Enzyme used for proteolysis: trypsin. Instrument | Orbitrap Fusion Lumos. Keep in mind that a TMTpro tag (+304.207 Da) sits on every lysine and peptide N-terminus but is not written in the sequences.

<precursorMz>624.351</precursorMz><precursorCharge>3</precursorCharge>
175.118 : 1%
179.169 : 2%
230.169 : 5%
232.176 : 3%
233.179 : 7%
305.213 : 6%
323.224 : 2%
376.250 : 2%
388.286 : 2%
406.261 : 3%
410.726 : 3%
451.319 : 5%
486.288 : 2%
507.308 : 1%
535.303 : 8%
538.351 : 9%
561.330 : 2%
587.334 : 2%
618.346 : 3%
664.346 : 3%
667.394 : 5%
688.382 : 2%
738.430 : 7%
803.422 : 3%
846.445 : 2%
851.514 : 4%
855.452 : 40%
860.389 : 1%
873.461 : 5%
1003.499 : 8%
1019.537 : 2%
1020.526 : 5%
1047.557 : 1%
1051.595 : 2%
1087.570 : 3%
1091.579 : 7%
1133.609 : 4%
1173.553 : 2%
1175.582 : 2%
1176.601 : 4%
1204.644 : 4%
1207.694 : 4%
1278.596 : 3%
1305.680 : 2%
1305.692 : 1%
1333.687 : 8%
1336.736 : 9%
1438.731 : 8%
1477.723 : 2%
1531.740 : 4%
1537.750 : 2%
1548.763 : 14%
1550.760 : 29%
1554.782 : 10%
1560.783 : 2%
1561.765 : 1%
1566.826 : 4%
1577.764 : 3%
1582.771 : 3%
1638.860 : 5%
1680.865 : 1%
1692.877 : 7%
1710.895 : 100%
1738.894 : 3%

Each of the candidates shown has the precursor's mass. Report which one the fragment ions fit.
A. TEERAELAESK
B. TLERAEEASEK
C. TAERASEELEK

The peptide is TEERAELAESK (A).

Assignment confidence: confident
Marked peaks: y9 = 1336.736, y2 = 538.351, b6-NH3 = 1003.499, b2 = 535.303, b9 = 1333.687, y4 = 738.430, intact tag = 305.213, y1 = 451.319, b6 = 1020.526, y3 = 667.394, y5 = 851.514, b7 = 1133.609, y8 = 1207.694, b8 = 1204.644, parent-H2O+++ = 618.346, b3 = 664.346, b1 = 406.261, b4-NH3 = 803.422, b4++ = 410.726, y7 = 1051.595, a2 = 507.308, a9 = 1305.692